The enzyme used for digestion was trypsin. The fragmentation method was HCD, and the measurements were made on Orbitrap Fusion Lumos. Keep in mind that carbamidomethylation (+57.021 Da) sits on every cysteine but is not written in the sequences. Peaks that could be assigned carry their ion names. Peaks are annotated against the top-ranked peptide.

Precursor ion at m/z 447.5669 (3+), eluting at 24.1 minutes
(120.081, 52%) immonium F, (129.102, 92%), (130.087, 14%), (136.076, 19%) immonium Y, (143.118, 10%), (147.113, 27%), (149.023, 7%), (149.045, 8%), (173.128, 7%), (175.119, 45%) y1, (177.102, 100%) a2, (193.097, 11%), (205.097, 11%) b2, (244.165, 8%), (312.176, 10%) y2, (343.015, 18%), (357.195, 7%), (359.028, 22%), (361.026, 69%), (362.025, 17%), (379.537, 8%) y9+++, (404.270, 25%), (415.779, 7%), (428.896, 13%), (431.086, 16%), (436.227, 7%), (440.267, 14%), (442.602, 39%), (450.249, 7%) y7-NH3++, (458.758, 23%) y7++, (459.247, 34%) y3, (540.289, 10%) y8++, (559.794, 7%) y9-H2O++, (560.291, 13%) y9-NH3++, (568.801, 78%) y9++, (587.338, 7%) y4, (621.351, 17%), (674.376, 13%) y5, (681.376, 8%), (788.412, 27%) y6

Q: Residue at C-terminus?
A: That is arginine (R).

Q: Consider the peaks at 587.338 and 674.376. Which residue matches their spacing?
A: A difference of 87.038 is observed; it matches serine (S), residue mass 87.032.

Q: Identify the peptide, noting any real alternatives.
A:
1) GFGYKNSKFHR: 0.99